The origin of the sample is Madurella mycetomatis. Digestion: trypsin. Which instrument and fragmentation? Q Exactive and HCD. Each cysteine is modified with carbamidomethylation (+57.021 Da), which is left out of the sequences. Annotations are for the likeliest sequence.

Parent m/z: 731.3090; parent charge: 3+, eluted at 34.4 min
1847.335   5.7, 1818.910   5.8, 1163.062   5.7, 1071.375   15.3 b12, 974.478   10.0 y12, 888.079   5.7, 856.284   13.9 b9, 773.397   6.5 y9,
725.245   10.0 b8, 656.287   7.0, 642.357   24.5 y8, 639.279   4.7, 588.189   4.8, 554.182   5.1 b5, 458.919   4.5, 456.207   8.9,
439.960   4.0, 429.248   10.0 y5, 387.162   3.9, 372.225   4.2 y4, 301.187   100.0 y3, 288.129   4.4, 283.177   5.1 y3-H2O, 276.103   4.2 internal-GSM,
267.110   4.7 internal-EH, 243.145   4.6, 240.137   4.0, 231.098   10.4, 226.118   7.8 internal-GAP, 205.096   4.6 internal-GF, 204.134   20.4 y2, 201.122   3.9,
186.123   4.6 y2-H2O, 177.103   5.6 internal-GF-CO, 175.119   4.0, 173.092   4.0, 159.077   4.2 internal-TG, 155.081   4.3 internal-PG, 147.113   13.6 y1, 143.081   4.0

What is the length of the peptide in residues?
The peptide is 25 residues long.

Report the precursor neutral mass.
A neutral mass of 2190.905 Da follows from (m/z − 1.00728) × 3.

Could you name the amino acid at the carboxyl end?
Lysine (K)

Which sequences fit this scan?
GDDEHGGGMTGGFGGSMGGVGAPGK - firm

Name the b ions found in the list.
b5, b8, b9 and b12.